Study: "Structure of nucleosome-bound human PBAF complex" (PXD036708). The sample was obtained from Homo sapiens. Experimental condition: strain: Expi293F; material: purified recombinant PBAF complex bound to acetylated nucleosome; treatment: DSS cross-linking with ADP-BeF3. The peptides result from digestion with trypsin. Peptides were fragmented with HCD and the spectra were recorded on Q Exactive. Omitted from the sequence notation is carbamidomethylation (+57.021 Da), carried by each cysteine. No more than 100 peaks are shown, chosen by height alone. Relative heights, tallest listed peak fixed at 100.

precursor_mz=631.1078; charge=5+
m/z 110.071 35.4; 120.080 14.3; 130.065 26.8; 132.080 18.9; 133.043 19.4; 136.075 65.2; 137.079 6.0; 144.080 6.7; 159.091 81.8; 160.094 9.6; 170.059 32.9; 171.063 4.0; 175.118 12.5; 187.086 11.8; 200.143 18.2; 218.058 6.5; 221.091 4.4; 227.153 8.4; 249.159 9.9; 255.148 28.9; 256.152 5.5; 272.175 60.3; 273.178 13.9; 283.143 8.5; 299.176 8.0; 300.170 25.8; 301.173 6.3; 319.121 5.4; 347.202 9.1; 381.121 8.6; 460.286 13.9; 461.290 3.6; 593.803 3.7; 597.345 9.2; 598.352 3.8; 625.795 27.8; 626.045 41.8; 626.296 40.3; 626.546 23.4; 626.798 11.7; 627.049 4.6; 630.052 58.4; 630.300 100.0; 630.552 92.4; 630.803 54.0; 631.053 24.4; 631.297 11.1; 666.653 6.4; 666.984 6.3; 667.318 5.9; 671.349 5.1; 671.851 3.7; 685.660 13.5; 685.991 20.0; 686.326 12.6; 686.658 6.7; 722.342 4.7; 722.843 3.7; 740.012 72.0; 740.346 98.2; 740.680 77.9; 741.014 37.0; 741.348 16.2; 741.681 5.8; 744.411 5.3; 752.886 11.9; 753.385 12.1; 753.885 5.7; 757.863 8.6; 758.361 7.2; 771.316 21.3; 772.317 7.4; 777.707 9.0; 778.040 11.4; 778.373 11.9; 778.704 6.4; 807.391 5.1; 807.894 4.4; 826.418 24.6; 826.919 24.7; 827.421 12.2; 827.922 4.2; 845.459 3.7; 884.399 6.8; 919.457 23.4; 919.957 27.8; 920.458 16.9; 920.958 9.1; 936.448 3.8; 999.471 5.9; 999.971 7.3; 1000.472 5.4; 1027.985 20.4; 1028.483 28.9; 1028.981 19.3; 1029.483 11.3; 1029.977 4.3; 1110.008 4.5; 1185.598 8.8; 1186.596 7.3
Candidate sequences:
1) LLHSPHQNVCEQAVWALGNIIGD(-18.01)GPQCR (35%)
Peaks accounted for:
110.071: imm. H
133.043: imm. C(cam)
159.091: imm. W
160.094: imm. W M+1
175.118: y1
722.342: b12++
722.843: b12++ M+1
757.863: b13++
758.361: b13++ M+1
771.316: y7
772.317: y7 M+1
807.391: b14++
807.894: b14++ M+1
884.399: y8